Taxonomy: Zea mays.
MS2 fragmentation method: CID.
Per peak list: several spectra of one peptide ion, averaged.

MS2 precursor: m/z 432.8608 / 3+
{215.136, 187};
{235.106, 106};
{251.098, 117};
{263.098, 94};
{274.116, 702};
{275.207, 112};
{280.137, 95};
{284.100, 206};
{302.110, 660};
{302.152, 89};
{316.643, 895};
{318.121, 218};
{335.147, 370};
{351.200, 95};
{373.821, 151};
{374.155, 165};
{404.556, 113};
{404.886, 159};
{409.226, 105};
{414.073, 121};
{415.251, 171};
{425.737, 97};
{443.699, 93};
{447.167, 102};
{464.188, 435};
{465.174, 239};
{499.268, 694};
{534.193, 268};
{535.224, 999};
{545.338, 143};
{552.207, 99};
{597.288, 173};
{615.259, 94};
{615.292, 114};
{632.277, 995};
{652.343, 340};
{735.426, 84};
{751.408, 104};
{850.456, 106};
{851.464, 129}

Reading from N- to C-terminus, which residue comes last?
R = arginine.

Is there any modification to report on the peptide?
Yes, it carries carbamidomethylation on C9.

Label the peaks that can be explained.
335.147,y_2
464.188,y_3
535.224,y_4
632.277,y_5
316.643,y_5 2+
302.110,b_2
465.174,b_3
552.207,b_4
318.121,y_2-NH3
615.259,y_5-NH3
284.100,b_2-H2O
447.167,b_3-H2O
534.193,b_4-H2O
274.116,a_2
251.098,internal YS

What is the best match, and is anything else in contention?
DWYSIPAEC(cam)R 99%

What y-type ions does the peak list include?
y2, y3, y4 and y5.

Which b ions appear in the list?
b2, b3 and b4.